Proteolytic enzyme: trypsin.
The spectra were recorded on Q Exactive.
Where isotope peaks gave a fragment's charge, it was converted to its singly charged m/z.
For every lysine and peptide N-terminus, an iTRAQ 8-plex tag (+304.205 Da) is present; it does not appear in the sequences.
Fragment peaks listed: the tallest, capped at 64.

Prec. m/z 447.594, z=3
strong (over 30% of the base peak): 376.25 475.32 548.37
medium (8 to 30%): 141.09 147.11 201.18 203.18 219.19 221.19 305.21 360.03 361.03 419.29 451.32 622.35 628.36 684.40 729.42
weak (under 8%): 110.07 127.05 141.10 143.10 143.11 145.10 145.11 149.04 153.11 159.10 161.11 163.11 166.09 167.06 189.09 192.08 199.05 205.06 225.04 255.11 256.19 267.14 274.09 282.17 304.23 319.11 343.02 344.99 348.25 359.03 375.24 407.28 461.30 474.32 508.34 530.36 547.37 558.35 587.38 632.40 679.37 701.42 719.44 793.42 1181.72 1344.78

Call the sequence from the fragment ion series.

Given a precursor m/z of 447.594 and a charge of 3+, the neutral mass equals 1339.760 Da.

In the y series, reading runs from the C-terminus and begins at water plus a proton (19.018):
y1 451.32: +432.30 = K(+304.21)
y2 548.37: +97.05 = P
y4 719.44: +171.07 = perhaps G + N (order unknown)
The last y ion falls 621.33 short of MH+, which corresponds to perhaps M + W, after taking off the terminal +304.21 (order unknown)

b series | from N-terminus | start H+ (1.007):
b1 376.25: +375.24 = A with the terminal +304.21
b2 475.32: +99.07 = V
b3 622.35: +147.03 = M(+15.99)
b4 679.37: +57.02 = G
b5 793.42: +114.05 = N
What remains between the final b ion and the whole peptide (MH+, less water)? 529.34 = perhaps K(+304.21) + P (order unknown)

Calculated mass 1339.774 Da; matched peptide AVM(+15.99)GNPK.

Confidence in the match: 0.99
Fragment matches:
- y1 +K, 451.32
- y2 +P, 548.37
- y4 +GN, 719.44
- b1 +A, 376.25
- b2 +V, 475.32
- b3 +M(+15.99), 622.35
- b4 +G, 679.37
- b5 +N, 793.42
- y2-H2O, 530.36
- y4-H2O, 701.42
- b3-CH4SO, 558.35
- b5-CH4SO, 729.42
- a1, 348.25
- M(+15.99)G internal, 205.06
- M(+15.99)GN internal, 319.11
- tag ion, 305.21